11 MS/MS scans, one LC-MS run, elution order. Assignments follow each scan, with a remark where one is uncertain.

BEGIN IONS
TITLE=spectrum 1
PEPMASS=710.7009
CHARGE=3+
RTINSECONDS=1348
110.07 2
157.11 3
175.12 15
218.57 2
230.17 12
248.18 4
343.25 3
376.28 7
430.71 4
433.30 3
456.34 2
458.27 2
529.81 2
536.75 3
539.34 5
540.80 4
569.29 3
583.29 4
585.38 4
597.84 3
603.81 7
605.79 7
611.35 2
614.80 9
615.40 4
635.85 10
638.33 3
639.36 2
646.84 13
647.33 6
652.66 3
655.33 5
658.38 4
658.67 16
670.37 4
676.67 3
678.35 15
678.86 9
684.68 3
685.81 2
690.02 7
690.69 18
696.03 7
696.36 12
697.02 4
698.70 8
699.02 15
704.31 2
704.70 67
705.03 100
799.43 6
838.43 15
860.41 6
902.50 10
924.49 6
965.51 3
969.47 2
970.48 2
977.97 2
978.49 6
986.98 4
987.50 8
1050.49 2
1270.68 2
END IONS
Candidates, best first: not identified

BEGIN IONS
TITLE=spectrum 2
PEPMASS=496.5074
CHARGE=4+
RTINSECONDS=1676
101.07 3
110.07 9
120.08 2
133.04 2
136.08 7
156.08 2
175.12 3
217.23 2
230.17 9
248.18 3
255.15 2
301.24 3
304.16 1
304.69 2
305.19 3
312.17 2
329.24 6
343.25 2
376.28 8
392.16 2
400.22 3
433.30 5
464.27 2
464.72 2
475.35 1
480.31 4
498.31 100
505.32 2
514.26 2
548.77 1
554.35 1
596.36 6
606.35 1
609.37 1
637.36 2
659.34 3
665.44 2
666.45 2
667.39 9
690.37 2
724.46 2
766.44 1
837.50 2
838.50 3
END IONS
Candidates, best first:
  (tmt)-EHYPN(deam)GVC(cam)TVYGK(tmt) | favoured
Assignments:
376.28 y1
433.30 y2
596.36 y3
659.34 b3
464.72 b6^2
514.26 b7^2
110.07 imm H
133.04 imm C(cam)
136.08 imm Y
230.17 whole tag

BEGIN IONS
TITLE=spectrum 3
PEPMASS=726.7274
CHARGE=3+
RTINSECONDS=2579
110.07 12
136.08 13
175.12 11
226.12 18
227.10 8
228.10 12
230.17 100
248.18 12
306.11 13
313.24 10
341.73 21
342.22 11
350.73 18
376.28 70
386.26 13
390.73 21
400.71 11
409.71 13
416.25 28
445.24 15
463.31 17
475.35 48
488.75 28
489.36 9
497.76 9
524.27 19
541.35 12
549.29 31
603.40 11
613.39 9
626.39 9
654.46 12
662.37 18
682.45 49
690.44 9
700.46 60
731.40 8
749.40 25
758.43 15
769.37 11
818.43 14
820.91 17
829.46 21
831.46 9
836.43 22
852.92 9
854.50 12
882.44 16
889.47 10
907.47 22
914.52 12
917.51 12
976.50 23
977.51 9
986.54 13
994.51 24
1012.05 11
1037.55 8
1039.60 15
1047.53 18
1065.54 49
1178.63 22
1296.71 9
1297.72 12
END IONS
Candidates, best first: no confident match

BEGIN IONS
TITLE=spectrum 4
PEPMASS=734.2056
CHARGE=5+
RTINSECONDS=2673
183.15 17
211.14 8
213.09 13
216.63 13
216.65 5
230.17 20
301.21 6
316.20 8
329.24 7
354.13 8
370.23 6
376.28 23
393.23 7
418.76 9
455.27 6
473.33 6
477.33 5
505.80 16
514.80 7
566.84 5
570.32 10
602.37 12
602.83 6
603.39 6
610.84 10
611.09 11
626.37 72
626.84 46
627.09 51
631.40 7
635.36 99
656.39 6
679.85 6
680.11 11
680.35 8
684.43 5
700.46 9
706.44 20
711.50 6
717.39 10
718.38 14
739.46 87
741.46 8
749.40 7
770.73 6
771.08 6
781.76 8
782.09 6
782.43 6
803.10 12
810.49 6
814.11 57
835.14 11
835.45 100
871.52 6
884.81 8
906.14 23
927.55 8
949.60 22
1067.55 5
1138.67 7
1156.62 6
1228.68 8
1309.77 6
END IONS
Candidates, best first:
  (tmt)-APLDIPIPDPPPK(tmt)DDEM(ox)ETEQEK(tmt)K(tmt) at M+2 | uncertain
  (tmt)-APLDIPIP(ox)DPPPK(tmt)DDEMETEQEK(tmt)K(tmt) at M+2 | outside chance
  (tmt)-APLDIPIPDP(ox)PPK(tmt)DDEMETEQEK(tmt)K(tmt) at M+2 | outside chance
  (tmt)-APLDIPIPDPP(ox)PK(tmt)DDEMETEQEK(tmt)K(tmt) at M+2 | outside chance
Assignments (top candidate):
376.28 y1
803.10 y14^3
835.45 y15^3
906.14 y17^3
301.21 b1
626.37 b4
739.46 b5
949.60 b7
230.17 whole tag

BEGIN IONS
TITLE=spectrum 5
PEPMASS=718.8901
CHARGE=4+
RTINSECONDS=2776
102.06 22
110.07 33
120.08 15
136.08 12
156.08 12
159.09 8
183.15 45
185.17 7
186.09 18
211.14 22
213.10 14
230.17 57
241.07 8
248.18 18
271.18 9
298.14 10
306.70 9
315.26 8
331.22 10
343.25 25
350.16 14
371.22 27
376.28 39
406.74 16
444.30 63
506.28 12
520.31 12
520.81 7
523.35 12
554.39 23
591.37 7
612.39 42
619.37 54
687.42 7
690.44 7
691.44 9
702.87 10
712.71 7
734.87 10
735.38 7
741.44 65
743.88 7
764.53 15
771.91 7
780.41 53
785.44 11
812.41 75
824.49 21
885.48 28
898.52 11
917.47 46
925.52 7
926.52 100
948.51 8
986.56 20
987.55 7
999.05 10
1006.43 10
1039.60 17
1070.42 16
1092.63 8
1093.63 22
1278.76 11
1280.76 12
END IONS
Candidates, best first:
  (tmt)-TIPAEANIPIPVK(tmt)PDMVM(ox)MHGH | outside chance
  (tmt)-TIPAEANIPIPVK(tmt)PDMVMM(ox)HGH | outside chance
  (tmt)-TIPAEANIPIPVK(tmt)PDM(ox)VMMHGH | outside chance
Protein: Peptidylglycine alpha-amidating monooxygenase (Pam, P14925)
Taxon: Rattus norvegicus
Assignments (top candidate):
156.08 y1
213.10 y2
350.16 y3
1070.42 y9
812.41 y12^2
917.47 y14^2
331.22 b1
444.30 b2
612.39 b4
741.44 b5
926.52 b7
1039.60 b8
1006.43 y9-CH4SO
780.41 y12-CH4SO^2
885.48 y14-CH4SO^2
523.35 b3-H2O
898.52 a7
298.14 int PAE
554.39 int PVK(tmt)
764.53 int PIPVK(tmt)
102.06 imm E
110.07 imm H
230.17 whole tag

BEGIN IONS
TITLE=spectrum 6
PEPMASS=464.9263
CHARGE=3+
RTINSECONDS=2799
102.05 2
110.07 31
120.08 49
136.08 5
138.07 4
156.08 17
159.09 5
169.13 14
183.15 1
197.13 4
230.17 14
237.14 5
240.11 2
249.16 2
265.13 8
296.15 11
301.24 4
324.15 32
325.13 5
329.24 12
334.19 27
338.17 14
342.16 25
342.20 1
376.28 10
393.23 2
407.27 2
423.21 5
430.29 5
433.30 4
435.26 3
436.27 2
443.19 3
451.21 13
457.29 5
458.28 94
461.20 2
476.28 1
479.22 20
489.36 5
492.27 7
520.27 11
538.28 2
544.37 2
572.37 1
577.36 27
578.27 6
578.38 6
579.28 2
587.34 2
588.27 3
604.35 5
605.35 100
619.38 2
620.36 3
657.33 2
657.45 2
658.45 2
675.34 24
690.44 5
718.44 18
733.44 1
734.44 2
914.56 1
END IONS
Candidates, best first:
  (tmt)-VEFLPVHWH | secure
Elemental formula: C66[13C]4H98N15[15N]O14
Share of listed intensity explained: 81%
Cleavages seen: 7 of 8
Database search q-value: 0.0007
Protein: SEC23-interacting protein (Sec23ip, A6IA18)
Taxon: Rattus norvegicus
Order not fixed by the main ion series: P5-V6
Assignments:
156.08 y1
342.16 y2
479.22 y3
240.11 y3^2
675.34 y5
338.17 y5^2
329.24 b1
458.28 b2
605.35 b3
718.44 b4
914.56 b6
138.07 y1-H2O
324.15 y2-H2O
461.20 y3-H2O
587.34 b3-H2O
301.24 a1
430.29 a2
577.36 a3
690.44 a4
169.13 int PV-CO
197.13 int PV
237.14 int VH
334.19 int PVH
423.21 int VHW
520.27 int PVHW
102.05 imm E
110.07 imm H
120.08 imm F
159.09 imm W
230.17 whole tag

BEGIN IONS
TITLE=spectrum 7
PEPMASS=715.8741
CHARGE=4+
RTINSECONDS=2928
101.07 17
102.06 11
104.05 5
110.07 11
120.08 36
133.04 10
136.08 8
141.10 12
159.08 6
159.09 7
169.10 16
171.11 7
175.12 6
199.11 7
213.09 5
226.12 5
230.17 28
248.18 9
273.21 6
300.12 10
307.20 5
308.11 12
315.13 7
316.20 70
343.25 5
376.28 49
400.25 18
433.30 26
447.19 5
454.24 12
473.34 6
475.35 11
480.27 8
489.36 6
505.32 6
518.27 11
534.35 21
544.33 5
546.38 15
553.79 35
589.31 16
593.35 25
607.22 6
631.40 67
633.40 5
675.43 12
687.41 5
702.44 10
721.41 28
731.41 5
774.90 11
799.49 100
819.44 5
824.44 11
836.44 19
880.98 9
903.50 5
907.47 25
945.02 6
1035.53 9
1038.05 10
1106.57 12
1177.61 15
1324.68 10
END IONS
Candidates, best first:
  (tmt)-YSIQN(deam)AQAAFC(cam)FSETIPAPTGK(tmt) | secure
Elemental formula: C123[13C]8H200N28[15N]2O39S
Share of listed intensity explained: 71%
Cleavages seen: 15 of 21
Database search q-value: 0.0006
Protein: Somatotropin (Gh1, P01244)
Taxon: Rattus norvegicus
Order not fixed by the main ion series: Y1-S2, C11-I16
Assignments:
376.28 y1
433.30 y2
534.35 y3
631.40 y4
316.20 y4^2
702.44 y5
799.49 y6
400.25 y6^2
480.27 b2
593.35 b3
721.41 b4
836.44 b5
907.47 b6
1035.53 b7
1106.57 b8
1177.61 b9
1324.68 b10
307.20 y4-H2O^2
141.10 int PA-CO
159.08 int TG
169.10 int PA
171.11 int PT-CO
199.11 int PT
308.11 int FC(cam)
315.13 int QN(deam)A
101.07 imm Q
102.06 imm E
120.08 imm F
133.04 imm C(cam)
136.08 imm Y
230.17 whole tag

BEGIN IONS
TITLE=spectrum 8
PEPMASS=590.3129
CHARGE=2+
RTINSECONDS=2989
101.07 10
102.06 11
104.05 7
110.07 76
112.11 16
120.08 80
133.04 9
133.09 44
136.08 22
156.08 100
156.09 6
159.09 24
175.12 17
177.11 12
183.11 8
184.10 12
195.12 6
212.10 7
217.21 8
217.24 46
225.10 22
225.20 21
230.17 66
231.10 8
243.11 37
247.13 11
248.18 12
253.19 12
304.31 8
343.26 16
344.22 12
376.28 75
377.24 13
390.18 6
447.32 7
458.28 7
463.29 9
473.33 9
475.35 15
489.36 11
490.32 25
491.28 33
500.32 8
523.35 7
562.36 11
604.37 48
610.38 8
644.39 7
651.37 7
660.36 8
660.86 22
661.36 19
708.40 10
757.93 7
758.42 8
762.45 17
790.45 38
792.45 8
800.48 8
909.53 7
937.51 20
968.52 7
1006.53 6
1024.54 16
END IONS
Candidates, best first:
  (tmt)-FINWFSH | secure
Elemental formula: C56[13C]4H79N12[15N]O12
Share of listed intensity explained: 47%
Cleavages seen: 6 of 6
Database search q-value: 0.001
Protein: Nuclear cap-binding protein subunit 1 (Ncbp1, Q56A27)
Taxon: Rattus norvegicus
Order not fixed by the main ion series: none
Assignments:
156.08 y1
243.11 y2
390.18 y3
377.24 b1
490.32 b2
604.37 b3
790.45 b4
937.51 b5
1024.54 b6
225.10 y2-H2O
1006.53 b6-H2O
762.45 a4
110.07 imm H
120.08 imm F
159.09 imm W
230.17 whole tag

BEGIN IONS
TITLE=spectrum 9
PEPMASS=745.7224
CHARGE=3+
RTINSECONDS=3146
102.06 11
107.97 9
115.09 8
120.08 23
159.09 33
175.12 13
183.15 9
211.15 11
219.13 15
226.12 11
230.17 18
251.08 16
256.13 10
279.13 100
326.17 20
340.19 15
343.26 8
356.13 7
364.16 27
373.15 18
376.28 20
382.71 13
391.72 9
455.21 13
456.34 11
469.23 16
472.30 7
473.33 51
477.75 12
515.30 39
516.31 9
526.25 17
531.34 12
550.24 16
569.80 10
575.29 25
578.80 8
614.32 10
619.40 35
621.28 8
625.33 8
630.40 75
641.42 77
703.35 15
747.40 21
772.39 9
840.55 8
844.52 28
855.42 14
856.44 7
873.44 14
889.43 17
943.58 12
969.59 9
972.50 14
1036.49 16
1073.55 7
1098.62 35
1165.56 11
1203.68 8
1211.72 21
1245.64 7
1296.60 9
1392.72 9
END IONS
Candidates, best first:
  (tmt)-GEVPC(cam)TVTTAFPLDEAVLS | probable
Elemental formula: C96[13C]4H160N21[15N]O33S
Share of listed intensity explained: 15%
Cleavages seen: 8 of 18
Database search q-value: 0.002
Order not fixed by the main ion series: G1-V3, P4-C5, T9-A10, P12-V17, L18-S19
Assignments:
219.13 y2
515.30 b3
772.39 b5
873.44 b6
972.50 b7
1073.55 b8
1245.64 b10
1392.72 b11
855.42 b6-H2O
102.06 imm E
120.08 imm F
230.17 whole tag

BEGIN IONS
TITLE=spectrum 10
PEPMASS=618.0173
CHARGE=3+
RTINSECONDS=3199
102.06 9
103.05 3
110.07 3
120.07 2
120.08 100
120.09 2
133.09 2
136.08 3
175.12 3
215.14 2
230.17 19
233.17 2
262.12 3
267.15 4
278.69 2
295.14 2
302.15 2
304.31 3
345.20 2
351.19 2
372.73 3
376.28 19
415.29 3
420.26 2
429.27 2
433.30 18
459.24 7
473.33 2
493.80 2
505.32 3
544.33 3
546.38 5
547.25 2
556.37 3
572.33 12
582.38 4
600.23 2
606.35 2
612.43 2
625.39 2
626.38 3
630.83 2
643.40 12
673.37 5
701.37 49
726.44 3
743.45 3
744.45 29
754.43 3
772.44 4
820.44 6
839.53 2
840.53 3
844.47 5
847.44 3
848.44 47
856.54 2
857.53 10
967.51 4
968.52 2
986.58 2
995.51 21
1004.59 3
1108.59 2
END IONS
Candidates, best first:
  (tmt)-DNLEFFLTN(-nh3)LGK(tmt) | favoured
Assignments:
376.28 y1
433.30 y2
546.38 y3
643.40 y4
744.45 y5
372.73 y5^2
857.53 y6
429.27 y6^2
1004.59 y7
754.43 y11^2
345.20 b1
459.24 b2
572.33 b3
701.37 b4
848.44 b5
995.51 b6
1108.59 b7
415.29 y2-H2O
625.39 y4-H2O
626.38 y4-NH3
726.44 y5-H2O
839.53 y6-H2O
420.26 y6-H2O^2
493.80 y7-H2O^2
544.33 a3
673.37 a4
820.44 a5
967.51 a6
215.14 int LT
267.15 int FF-CO
295.14 int FF
102.06 imm E
120.08 imm F
230.17 whole tag

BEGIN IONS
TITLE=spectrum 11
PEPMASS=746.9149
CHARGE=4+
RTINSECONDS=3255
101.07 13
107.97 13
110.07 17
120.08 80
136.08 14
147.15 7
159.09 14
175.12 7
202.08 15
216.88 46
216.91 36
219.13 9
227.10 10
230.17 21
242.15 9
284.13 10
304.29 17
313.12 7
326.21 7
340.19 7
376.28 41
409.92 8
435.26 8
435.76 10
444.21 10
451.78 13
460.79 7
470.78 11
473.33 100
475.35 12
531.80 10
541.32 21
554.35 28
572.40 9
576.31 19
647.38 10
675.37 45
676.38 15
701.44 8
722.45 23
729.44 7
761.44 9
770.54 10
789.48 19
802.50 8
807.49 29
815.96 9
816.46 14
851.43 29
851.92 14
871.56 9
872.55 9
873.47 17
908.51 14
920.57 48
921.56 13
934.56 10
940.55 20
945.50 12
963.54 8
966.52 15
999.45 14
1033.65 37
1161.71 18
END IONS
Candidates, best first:
  (tmt)-GPVAPAFALWDGELLTHSGLEVPK(tmt) with a sodium ion in place of a proton (+21.982 Da); the site is not settled | uncertain
Assignments:
376.28 y1
473.33 y2
572.40 y3
701.44 y4
871.56 y6
815.96 y13^2
873.47 y14^2
966.52 y15^2
675.37 y23^4
554.35 b4
722.45 b6
940.55 b8
470.78 y7-H2O^2
110.07 imm H
120.08 imm F
159.09 imm W
230.17 whole tag
816.46 y13^2 iso1

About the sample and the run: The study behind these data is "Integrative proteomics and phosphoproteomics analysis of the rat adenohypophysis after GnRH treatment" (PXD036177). Origin (species): Rattus norvegicus. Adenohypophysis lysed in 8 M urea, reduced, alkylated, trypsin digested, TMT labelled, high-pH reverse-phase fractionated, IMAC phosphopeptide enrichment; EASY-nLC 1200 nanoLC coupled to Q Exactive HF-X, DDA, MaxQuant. Sample conditions: material: adenohypophysis; multiplexed conditions: negative control and GnRH (gonadorelin) treated. Protease for the digest: trypsin. Spectra were acquired by HCD fragmentation.